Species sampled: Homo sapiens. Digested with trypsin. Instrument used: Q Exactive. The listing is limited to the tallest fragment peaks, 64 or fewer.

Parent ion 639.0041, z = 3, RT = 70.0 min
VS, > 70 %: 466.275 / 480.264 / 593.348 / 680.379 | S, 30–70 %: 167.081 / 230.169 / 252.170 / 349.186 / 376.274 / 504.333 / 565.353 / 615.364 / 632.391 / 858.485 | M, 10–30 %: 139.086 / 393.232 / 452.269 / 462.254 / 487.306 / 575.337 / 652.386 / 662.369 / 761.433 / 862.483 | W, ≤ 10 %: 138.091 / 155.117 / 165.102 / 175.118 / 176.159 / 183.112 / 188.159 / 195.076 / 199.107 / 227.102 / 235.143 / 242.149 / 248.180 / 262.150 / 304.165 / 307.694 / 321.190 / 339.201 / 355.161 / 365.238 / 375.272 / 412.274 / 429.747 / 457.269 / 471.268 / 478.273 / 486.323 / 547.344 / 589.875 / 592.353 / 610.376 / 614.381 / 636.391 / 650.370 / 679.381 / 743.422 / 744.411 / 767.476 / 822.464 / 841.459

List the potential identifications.
(+229.16)-YSISLS(+79.97)PPEQQK(+229.16)
P(correct): 99%
Could also be: n/a

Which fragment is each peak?
199.107 internal-PE-28, 227.102 internal-PE, 230.169 whole tag, 355.161 internal-PEQ, 365.238 a1, 376.274 y1, 393.232 b1, 429.747 y5^2, 452.269 a2, 462.254 b2-18, 478.273 y6^2, 480.264 b2, 486.323 y2-18, 487.306 y2-17, 504.333 y2, 565.353 a3, 575.337 b3-18, 593.348 b3, 614.381 y3-18, 615.364 y3-17, 632.391 y3, 652.386 a4, 662.369 b4-18, 680.379 b4, 743.422 y4-18, 744.411 y4-17, 761.433 y4, 841.459 y5-17, 858.485 y5, 862.483 b6-98